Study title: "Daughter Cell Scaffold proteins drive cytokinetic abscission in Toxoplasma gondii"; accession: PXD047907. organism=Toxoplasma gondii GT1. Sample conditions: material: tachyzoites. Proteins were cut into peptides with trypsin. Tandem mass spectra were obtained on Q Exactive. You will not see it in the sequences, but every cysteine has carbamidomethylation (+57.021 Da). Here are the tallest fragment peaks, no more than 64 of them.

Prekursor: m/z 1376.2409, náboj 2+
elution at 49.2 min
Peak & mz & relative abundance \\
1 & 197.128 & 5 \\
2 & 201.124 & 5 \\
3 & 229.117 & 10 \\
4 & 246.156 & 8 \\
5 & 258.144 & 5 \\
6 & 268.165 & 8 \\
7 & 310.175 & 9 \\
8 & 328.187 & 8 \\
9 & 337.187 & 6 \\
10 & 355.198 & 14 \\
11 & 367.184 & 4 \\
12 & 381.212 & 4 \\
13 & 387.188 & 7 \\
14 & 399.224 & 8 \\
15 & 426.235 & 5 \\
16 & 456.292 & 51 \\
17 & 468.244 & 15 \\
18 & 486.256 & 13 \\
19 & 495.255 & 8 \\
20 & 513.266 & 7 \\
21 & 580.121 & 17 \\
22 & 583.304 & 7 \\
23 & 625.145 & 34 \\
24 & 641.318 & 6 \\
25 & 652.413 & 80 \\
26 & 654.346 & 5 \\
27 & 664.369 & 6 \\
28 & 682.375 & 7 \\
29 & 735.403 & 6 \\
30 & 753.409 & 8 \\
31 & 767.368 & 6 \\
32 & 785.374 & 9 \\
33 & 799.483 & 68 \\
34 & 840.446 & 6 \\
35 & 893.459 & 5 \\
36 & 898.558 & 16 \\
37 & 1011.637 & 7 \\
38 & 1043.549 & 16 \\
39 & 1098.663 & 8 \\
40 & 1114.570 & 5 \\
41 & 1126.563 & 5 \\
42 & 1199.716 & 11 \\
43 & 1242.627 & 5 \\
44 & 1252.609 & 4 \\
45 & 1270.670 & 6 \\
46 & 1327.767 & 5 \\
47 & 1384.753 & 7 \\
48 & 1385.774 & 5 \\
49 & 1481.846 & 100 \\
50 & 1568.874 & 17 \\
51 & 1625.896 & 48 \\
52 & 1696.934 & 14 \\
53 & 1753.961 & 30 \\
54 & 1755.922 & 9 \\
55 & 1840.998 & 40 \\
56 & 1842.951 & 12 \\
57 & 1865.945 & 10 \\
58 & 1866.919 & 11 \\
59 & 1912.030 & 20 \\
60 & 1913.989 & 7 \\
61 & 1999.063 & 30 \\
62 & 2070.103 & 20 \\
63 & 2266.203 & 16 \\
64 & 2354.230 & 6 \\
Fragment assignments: internal-PV = 197.13, a2 = 201.12, b2 = 229.12, y2 = 246.16, internal-VAS = 258.14, internal-PVA = 268.17, b3-H2O = 310.18, b3 = 328.19, internal-VASP = 355.20, b4-H2O = 381.21, b4 = 399.22, internal-PVASA = 426.24, y4 = 456.29, b5-H2O = 468.24, b5 = 486.26, internal-PVASAS = 513.27, b6 = 583.30, y6 = 652.41, b7-H2O = 664.37, b7 = 682.38, b8-H2O = 735.40, b8 = 753.41, y7 = 799.48, b9 = 840.45, b10-H2O = 893.46, y8 = 898.56, y9 = 1011.64, y10 = 1098.66, b13 = 1126.56, y11 = 1199.72, b15-H2O = 1252.61, y13 = 1327.77, y15 = 1481.85, y16 = 1568.87, y17 = 1625.90, y18 = 1696.93, y19 = 1753.96, y20 = 1841.00, y21 = 1912.03, y22 = 1999.06, y23 = 2070.10, y25 = 2266.20
Best candidate: EVVASPVASASGAGSPGGATSLVFPVPIAR
Assignment confidence: confident, 99%
Mods: none
Elemental formula: C122H199N33O39
Precursor mass error: +2.5 ppm
Bonds covered: 23 of 29
Species: Toxoplasma gondii
Observed mass: 2750.467 Da
Residues the ladder does not order: E1-V2, P16-G17, G18-A19, P25-V26, P27-I28, A29-R30